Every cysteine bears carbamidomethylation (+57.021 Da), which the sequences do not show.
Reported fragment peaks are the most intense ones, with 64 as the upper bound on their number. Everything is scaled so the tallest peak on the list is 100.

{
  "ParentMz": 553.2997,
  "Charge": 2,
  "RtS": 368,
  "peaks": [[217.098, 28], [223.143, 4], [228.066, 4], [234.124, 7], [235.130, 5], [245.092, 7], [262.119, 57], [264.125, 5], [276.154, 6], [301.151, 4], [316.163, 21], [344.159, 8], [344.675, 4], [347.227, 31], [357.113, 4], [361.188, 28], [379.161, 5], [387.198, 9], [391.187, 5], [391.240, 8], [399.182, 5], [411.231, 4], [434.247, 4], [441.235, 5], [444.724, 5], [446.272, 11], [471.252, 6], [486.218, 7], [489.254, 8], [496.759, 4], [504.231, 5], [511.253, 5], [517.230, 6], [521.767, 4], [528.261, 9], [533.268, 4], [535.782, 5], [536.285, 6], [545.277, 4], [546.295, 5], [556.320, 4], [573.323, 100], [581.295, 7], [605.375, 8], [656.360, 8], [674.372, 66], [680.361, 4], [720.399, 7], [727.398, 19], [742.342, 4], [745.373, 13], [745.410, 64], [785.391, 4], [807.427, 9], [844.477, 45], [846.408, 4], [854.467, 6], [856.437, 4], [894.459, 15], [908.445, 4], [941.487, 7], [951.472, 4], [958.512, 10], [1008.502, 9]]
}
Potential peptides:
1) FNVATPELSK (confident, 99%)
Mods: none | Calculated mass: 1104.5815 Da | Precursor mass error: +3.0 ppm | Explained intensity: 59% | Bond coverage: 6 of 9 | Protein match: Inner-membrane translocator (Cthe_0392, A3DCF1) | Stretches of unproven order: P6-E7, L8-K10
Assignments:
234.124	a2
245.092	b2-NH3
262.119	b2
344.159	b3-NH3
347.227	y3
361.188	b3
441.235	int TPEL
471.252	y9-NH3++
533.268	b5
573.323	y5
656.360	y6-H2O
674.372	y6
727.398	y7-H2O
742.342	b7-NH3
745.410	y7
844.477	y8
958.512	y9
Probable second peptide in the scan: VNSSDLTLMK (2+), giving b3 301.151, y3 391.240, y6 720.399, y7 807.427, y8 894.459, y9 1008.502

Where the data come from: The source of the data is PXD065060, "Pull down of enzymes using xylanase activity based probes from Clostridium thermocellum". The biological material was derived from Acetivibrio thermocellus DSM 2360. Recorded for this sample: strain: DSM 2360; material: secretome; medium: MTC medium with cellobiose. The protein sample was treated with trypsin for digestion. The experiment used timsTOF HT as its mass spectrometer.